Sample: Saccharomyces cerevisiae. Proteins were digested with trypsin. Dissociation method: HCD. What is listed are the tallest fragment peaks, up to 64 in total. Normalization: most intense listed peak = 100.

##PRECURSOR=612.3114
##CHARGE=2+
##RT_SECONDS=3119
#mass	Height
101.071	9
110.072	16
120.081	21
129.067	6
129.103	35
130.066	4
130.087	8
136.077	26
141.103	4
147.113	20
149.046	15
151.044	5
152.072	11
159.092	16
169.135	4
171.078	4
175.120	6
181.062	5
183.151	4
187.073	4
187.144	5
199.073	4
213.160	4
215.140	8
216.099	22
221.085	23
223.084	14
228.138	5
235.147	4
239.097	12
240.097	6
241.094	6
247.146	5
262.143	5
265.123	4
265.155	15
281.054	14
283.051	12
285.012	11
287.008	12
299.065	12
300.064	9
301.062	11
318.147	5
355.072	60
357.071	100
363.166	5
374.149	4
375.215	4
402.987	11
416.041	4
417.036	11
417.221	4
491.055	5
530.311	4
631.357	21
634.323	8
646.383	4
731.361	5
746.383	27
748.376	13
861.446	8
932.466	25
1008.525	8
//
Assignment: TNFLNMQIDK - 99%
Modified residues: none
Molecular formula: C53H86N14O17S
Calculated mass: 1222.6016 Da
Precursor mass error: +5.4 ppm
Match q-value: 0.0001
From protein: Probable 2-methylcitrate dehydratase (PDH1, Q12428)
Organism: Saccharomyces cerevisiae
Peak labels: immonium Q 101.07, immonium F 120.08, y_1-H2O+ 129.10, y_1-NH3+ 130.09, y_1+ 147.11, b_2-NH3+ 199.07, b_2+ 216.10, y_2+ 262.14, b_3+ 363.17, y_5+ 634.32, y_6+ 748.38, y_7+ 861.45, y_8+ 1008.53